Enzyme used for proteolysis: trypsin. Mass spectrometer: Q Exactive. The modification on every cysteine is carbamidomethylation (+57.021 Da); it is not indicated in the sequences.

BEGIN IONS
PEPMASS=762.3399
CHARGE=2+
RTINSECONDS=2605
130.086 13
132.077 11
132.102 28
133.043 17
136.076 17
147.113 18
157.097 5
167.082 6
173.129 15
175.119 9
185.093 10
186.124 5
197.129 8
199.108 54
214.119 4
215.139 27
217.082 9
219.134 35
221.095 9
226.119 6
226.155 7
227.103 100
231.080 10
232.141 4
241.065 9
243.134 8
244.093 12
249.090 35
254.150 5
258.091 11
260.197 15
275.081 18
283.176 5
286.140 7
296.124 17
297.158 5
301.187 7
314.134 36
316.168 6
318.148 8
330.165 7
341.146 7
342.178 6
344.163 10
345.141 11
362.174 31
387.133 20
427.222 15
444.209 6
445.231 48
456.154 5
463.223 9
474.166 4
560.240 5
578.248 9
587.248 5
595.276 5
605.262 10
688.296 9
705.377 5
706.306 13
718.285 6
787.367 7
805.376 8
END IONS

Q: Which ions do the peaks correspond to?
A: 132.102: y1; 219.134: y2; 445.231: y4; 605.262: y5; 249.090: b2; 362.174: b3; 463.223: b4; 578.248: b5; 706.306: b6; 805.376: b7; 330.165: y3-H2O; 427.222: y4-H2O; 587.248: y5-H2O; 185.093: b2-CH4SO; 231.080: b2-H2O; 344.163: b3-H2O; 560.240: b5-H2O; 688.296: b6-H2O; 787.367: b7-H2O; 221.095: a2; 296.124: internal PES-H2O; 314.134: internal PES; 342.178: internal QVN; 345.141: internal TDQ; 387.133: internal CPE; 444.209: internal TDQV; 474.166: internal CPES; 133.043: immonium C(cam)

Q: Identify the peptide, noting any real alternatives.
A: M(ox)TITDQVNCPESL
How sure: 99%

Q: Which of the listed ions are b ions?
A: b2, b3, b4, b5, b6 and b7.